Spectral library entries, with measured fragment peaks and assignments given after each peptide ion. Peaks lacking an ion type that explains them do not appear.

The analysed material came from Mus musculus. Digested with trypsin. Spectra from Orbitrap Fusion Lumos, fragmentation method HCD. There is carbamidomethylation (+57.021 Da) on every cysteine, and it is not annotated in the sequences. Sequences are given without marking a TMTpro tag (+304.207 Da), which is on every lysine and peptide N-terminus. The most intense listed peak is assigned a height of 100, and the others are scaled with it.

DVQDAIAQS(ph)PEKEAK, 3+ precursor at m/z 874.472
305.214 44 intact tag
420.241 41 b1
451.320 46 y1
519.309 19 b2
522.357 23 y2
542.354 15 y4 2+
647.369 17 b3
651.399 21 y3
655.402 100 y6 2+
689.913 13 y7-H3PO4 2+
762.395 56 b4
789.460 15 y9-H3PO4 2+
833.431 58 b5
841.812 75 precursor-H3PO4 3+
946.516 59 b6
1017.552 26 b7
1145.610 16 b8
1214.633 30 b9-H3PO4
1309.797 21 y6
Estimated confidence: 0.99